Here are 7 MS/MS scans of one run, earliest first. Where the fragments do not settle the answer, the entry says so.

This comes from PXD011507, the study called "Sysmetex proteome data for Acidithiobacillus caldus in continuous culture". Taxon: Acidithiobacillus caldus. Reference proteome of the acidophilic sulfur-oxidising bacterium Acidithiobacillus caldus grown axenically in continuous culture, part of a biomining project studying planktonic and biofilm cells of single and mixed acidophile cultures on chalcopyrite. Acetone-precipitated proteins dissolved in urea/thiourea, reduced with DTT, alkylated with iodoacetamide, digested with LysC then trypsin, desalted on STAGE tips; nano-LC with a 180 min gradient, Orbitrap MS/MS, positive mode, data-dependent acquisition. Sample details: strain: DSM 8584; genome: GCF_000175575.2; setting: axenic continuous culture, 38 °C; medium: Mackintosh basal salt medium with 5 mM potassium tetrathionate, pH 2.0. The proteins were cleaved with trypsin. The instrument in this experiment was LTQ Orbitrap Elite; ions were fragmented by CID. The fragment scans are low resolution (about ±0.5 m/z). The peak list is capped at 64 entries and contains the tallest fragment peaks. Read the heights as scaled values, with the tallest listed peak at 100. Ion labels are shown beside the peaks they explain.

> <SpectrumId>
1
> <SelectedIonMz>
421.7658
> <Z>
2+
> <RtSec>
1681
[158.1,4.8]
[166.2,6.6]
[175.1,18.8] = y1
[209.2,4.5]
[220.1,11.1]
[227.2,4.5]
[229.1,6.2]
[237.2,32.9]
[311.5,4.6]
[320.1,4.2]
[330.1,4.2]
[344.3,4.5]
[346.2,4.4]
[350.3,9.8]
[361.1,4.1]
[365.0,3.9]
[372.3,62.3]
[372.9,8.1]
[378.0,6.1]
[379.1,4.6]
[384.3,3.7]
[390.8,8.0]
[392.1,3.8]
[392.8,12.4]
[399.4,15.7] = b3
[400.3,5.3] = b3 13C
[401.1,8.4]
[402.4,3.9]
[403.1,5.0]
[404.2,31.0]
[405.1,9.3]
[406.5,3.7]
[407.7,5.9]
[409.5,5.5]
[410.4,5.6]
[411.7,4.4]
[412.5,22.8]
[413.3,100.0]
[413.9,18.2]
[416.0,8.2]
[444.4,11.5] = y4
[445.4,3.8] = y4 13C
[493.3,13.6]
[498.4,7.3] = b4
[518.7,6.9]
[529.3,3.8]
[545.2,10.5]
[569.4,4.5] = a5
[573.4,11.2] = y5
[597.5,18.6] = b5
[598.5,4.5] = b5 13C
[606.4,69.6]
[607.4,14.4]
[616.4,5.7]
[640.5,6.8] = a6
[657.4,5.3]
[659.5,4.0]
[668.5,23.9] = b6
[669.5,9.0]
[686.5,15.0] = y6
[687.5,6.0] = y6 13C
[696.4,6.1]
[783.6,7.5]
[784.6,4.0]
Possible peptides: {"RIEVVAR": 0.95}
Share of listed intensity explained: 20%

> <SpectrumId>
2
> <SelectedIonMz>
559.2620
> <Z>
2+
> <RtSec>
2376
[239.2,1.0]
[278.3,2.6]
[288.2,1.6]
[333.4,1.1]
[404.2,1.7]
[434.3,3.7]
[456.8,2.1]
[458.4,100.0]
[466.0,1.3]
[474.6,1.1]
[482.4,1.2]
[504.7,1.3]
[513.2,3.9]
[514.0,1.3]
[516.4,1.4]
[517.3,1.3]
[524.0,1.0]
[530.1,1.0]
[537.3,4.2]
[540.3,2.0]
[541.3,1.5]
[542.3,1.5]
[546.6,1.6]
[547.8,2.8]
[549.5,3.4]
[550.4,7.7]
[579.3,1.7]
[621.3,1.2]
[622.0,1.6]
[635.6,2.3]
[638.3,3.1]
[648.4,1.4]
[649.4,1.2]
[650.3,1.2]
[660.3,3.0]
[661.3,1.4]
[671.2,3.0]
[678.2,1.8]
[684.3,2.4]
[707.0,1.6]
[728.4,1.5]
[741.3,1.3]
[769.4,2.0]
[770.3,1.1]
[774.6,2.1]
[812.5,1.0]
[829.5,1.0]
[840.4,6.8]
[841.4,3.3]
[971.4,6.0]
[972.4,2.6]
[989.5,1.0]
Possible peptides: unidentified

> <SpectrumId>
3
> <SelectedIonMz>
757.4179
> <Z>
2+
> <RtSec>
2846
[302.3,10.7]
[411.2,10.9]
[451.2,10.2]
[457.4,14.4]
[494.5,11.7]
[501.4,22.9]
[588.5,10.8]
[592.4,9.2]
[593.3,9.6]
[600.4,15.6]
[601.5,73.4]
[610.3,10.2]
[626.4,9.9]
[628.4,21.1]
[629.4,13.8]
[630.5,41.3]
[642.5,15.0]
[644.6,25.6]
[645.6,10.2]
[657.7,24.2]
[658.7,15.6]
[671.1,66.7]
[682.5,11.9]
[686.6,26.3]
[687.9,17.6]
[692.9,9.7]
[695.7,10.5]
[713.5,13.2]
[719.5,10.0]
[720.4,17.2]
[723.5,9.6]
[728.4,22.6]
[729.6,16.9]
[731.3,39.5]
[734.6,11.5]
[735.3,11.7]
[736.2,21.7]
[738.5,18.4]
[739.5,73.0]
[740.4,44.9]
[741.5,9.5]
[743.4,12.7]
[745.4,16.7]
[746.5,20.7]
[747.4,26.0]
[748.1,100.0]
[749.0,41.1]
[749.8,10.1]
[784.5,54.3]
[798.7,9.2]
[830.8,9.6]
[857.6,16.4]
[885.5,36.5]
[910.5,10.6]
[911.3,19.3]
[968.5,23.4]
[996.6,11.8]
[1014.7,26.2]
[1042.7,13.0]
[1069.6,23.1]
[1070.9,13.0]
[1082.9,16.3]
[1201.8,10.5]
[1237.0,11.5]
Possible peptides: no reliable match

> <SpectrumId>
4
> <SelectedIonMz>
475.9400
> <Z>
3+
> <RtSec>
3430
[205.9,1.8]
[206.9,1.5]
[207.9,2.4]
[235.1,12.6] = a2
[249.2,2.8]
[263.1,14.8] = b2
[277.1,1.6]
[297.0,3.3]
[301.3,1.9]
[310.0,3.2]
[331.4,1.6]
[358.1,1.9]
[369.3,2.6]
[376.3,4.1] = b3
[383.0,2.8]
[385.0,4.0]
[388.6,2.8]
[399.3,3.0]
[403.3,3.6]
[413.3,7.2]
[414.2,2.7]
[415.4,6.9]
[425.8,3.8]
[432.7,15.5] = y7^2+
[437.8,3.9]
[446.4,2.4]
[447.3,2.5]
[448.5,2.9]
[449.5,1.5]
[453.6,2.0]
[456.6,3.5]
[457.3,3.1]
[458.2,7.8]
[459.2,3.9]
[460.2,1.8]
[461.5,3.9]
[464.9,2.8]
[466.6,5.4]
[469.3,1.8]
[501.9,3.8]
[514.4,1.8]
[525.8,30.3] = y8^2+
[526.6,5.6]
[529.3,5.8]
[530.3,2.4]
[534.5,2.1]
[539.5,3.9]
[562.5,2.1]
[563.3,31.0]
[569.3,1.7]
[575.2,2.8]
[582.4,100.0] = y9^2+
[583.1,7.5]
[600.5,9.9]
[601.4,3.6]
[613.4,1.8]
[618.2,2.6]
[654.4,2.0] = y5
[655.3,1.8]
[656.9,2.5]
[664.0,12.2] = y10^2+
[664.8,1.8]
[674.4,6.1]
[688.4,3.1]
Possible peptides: {"VYLWPLRPPER": 0.85}
Share of listed intensity explained: 47%

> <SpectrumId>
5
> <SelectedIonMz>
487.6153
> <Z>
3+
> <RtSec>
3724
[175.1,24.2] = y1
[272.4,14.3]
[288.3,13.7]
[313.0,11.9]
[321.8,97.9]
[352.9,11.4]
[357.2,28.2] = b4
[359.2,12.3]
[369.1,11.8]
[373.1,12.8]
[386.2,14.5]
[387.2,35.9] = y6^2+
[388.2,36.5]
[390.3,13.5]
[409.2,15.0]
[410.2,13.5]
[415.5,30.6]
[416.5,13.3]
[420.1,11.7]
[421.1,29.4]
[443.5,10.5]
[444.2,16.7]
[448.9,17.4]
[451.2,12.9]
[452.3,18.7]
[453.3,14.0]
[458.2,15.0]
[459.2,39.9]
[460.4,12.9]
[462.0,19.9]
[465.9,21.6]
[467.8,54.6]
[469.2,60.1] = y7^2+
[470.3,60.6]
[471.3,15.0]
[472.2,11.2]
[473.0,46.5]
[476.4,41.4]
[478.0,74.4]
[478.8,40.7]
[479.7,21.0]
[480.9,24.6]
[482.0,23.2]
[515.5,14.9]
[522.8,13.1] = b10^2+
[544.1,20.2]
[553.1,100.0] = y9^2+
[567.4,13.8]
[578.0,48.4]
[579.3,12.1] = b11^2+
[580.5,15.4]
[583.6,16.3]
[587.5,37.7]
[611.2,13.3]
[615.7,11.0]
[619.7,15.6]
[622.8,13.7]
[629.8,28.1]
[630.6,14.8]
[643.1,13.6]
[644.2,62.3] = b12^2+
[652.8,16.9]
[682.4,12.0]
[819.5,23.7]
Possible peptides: {"VGISPAYLSRIER": 0.55}

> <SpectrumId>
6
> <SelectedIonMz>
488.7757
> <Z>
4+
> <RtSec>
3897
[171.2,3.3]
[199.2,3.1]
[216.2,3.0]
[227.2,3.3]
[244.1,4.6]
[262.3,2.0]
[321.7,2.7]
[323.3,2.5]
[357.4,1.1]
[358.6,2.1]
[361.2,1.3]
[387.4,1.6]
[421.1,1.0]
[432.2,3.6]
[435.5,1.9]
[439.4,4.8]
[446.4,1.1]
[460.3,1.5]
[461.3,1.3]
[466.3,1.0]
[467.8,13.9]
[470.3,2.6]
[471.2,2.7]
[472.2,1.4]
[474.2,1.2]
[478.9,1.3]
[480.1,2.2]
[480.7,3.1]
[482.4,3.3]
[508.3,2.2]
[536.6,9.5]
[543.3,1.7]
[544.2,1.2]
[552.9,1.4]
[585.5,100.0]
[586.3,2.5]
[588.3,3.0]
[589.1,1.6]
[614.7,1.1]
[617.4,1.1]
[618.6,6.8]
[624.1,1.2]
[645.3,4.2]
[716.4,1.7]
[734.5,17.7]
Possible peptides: unknown

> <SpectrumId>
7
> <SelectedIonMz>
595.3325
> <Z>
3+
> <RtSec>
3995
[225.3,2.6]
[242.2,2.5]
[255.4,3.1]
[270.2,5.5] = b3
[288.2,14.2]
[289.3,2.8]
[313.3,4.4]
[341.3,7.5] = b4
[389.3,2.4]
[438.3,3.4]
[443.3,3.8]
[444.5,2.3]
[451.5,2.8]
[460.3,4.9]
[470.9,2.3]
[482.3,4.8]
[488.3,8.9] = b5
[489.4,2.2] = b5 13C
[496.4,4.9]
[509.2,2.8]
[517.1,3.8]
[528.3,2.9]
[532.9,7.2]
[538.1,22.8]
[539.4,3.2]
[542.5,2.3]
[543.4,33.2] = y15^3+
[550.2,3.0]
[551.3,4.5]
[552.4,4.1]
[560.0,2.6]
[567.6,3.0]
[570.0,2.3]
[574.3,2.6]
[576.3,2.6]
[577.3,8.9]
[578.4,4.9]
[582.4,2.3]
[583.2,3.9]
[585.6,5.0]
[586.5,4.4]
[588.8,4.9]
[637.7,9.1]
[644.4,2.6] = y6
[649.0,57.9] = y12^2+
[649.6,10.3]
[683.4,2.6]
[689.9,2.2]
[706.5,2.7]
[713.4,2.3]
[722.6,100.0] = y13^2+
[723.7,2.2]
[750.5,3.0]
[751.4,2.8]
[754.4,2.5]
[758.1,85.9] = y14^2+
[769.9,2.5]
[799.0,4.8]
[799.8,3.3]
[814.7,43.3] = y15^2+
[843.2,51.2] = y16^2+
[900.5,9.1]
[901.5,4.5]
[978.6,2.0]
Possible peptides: {"VGLAFPGFVDHDGVLLK": 0.95}
Share of listed intensity explained: 63%